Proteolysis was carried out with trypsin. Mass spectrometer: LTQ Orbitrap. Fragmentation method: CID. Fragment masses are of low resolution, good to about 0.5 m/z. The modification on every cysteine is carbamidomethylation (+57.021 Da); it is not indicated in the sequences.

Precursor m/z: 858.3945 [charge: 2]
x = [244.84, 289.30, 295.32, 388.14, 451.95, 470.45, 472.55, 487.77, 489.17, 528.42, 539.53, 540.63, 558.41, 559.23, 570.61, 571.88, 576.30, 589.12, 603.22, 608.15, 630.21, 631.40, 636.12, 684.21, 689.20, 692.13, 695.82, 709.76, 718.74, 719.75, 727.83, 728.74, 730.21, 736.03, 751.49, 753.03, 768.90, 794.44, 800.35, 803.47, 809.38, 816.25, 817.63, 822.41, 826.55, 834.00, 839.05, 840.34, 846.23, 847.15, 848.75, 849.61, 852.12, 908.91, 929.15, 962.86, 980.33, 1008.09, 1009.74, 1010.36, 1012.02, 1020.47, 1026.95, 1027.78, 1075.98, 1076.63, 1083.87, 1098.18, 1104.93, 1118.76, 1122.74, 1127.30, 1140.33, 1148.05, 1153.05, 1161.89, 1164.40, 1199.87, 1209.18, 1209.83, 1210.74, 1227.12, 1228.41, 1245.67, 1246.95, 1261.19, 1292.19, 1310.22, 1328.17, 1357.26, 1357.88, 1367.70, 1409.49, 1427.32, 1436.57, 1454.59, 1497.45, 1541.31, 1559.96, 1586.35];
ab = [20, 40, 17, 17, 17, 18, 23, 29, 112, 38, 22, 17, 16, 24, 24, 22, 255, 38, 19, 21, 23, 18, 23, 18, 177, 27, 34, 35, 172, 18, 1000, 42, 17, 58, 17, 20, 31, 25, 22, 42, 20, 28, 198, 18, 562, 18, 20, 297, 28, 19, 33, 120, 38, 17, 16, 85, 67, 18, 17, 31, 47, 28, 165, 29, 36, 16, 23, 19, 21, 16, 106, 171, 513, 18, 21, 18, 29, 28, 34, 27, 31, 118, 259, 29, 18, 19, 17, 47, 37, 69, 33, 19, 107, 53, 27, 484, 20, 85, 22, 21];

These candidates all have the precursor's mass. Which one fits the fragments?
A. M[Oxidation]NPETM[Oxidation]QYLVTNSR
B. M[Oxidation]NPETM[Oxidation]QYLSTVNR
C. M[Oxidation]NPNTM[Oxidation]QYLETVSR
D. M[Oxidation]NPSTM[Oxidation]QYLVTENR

B.

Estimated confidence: firm, 99%
Peak identities:
ion	m/z
y4	489.17
y5	576.30
y6	689.20
y7	852.12
y8	980.33
y9	1127.30
y10	1228.41
y12	1454.59
y12 2+	727.83
b5	589.12
b6	736.03
b8	1026.95
b9	1140.33
b10	1227.12
b11	1328.17
b12	1427.32
b13	1541.31
y5-NH3	559.23
y12-H2O	1436.57
y12-H2O 2+	718.74
b2-NH3	244.84
b5-NH3	571.88
b7-H2O	846.23
b10-H2O	1209.18
b11-H2O	1310.22
b12-H2O	1409.49
b8 isotope	1027.78